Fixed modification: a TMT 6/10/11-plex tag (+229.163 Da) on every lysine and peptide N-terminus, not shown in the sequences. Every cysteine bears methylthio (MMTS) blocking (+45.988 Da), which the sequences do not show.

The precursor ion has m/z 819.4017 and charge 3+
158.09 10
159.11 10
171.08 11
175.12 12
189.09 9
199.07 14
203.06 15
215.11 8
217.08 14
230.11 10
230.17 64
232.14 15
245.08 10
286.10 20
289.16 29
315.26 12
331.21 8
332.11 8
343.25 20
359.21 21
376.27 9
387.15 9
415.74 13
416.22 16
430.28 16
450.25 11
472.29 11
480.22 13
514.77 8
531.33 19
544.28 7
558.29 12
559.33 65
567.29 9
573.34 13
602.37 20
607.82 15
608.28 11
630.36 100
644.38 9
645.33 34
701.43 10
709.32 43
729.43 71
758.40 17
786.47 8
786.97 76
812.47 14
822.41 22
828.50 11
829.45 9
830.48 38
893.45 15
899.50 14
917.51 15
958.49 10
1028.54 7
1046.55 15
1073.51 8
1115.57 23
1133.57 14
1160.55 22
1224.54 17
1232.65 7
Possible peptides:
- LSEAVTSESVSDEAITQTM(ox)GR (0.99)
PTMs: oxidation on M19 | Molecular formula: C97[13C]4H171N26[15N]O41S | Theoretical neutral mass: 2455.1951 Da | Precursor error: -4.8 ppm | Bonds covered: 17 of 20 | Protein: Threonine synthase-like 2 (Thnsl2, Q5M7T9) | Protein positions: 360-380 | Organism: Rattus norvegicus | Residues whose order the peaks leave open: S11-E13, T18-M19
Ion assignments:
* 158.09 = y1-NH3
* 171.08 = int(TS-H2O)
* 175.12 = y1
* 189.09 = int(TS)
* 199.07 = int(SE-H2O)
* 203.06 = int(SD)
* 215.11 = y2-NH3
* 217.08 = int(SE)
* 230.11 = int(TQ)
* 230.17 = tag ion
* 232.14 = y2
* 245.08 = int(DE)
* 315.26 = a1
* 332.11 = int(SDE)
* 343.25 = b1
* 416.22 = y4-CH4SO
* 430.28 = b2
* 480.22 = y4
* 531.33 = a3
* 544.28 = y5-CH4SO
* 559.33 = b3
* 602.37 = a4
* 608.28 = y5
* 630.36 = b4
* 645.33 = y6-CH4SO
* 701.43 = a5
* 709.32 = y6
* 729.43 = b5
* 812.47 = b6-H2O
* 822.41 = y7
* 829.45 = y8-CH4SO
* 830.48 = b6
* 893.45 = y8
* 899.50 = b7-H2O
* 917.51 = b7
* 958.49 = y9-CH4SO
* 1028.54 = b8-H2O
* 1046.55 = b8
* 1073.51 = y10-CH4SO
* 1115.57 = b9-H2O
* 1133.57 = b9
* 1160.55 = y11-CH4SO
* 1224.54 = y11
* 1232.65 = b10

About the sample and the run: The study covers Mus musculus and Rattus norvegicus. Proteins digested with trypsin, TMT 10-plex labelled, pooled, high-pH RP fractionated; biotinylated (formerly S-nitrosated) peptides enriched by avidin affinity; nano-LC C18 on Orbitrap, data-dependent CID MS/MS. Digestion: trypsin. The peptides were measured on Q Exactive HF.